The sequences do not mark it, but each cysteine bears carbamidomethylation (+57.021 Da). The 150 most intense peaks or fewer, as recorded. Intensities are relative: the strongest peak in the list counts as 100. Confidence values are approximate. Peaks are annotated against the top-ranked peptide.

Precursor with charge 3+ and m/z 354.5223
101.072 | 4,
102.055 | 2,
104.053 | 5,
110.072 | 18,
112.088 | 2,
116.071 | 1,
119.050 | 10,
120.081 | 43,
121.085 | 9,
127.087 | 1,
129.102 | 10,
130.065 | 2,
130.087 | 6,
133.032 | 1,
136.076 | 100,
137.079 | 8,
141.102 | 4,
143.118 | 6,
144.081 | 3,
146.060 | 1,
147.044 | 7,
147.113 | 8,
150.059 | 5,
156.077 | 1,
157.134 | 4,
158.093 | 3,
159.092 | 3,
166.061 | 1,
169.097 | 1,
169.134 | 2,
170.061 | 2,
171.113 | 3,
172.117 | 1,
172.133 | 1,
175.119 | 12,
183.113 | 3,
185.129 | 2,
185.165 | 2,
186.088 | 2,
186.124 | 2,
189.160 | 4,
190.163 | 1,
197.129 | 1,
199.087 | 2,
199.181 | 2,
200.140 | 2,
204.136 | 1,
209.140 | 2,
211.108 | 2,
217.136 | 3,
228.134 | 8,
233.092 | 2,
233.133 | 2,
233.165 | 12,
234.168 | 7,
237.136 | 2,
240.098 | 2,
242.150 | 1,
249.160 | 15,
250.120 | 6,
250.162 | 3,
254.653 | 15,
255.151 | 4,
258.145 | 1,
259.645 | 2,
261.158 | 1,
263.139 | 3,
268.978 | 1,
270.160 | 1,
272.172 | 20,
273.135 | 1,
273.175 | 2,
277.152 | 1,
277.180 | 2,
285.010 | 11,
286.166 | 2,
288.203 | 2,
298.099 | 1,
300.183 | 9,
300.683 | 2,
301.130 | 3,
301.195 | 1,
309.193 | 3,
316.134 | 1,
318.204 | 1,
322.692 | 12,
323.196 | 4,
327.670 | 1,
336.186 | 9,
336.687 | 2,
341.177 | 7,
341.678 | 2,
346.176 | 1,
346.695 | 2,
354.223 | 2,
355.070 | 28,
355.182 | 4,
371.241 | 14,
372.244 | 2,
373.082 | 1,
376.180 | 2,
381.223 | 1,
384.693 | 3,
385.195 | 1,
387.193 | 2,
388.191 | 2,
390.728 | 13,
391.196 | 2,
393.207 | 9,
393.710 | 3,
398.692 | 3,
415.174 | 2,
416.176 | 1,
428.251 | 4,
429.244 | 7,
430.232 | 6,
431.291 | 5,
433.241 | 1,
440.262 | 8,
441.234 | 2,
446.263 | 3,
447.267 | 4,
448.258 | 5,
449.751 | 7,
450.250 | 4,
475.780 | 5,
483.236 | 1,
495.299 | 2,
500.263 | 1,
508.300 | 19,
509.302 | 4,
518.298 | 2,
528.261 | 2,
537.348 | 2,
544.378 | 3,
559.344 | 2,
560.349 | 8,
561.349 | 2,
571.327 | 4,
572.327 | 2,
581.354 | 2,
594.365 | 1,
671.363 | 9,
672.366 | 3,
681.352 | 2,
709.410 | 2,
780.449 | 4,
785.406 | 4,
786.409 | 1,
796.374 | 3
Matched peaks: 110.07 H immonium, 112.09 R-NH3 immonium, 136.08 Y immonium, 137.08 Y immonium isotope, 158.09 y1-NH3, 169.13 internal VP-CO, 175.12 y1, 186.12 y3++, 197.13 internal VP, 200.14 internal LN-CO, 209.14 internal HV-CO, 228.13 internal LN, 237.14 internal HV, 249.16 a2, 250.16 a2 isotope, 254.65 y4++, 272.17 y2, 273.14 internal YH-CO, 273.18 y2 isotope, 277.15 b2, 301.13 internal YH, 327.67 y5-NH3++, 336.19 y5++, 336.69 y5++ isotope, 371.24 y3, 372.24 y3 isotope, 384.69 y6-NH3++, 385.20 y6-NH3++ isotope, 391.20 b3, 393.21 y6++, 393.71 y6++ isotope, 415.17 internal NYH, 416.18 internal NYH isotope, 441.23 y7-NH3++, 449.75 y7++, 450.25 y7++ isotope, 508.30 y4, 509.30 y4 isotope, 528.26 internal LNYH, 671.36 y5, 672.37 y5 isotope, 785.41 y6, 786.41 y6 isotope
Top hit: YLNYHVPR (firm, 99%)
Modifications: none | Theoretical neutral mass: 1060.5454 Da | Matched intensity: 44% | Bond coverage: 7 of 7 | Order not shown by the fragments: none

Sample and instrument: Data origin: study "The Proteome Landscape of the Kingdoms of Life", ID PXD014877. Automated in-StageTip (PreOmics iST) lysis, reduction and alkylation at 95 °C, trypsin/LysC digestion; eukaryotic peptides fractionated into 8 high-pH reversed-phase fractions; nanoLC on uPAC micropillar columns, label-free DDA on Q Exactive HF-X. The sample: organism: Gallus gallus; fraction: high-pH fraction 7. Protease: trypsin. The method of fragmentation was HCD.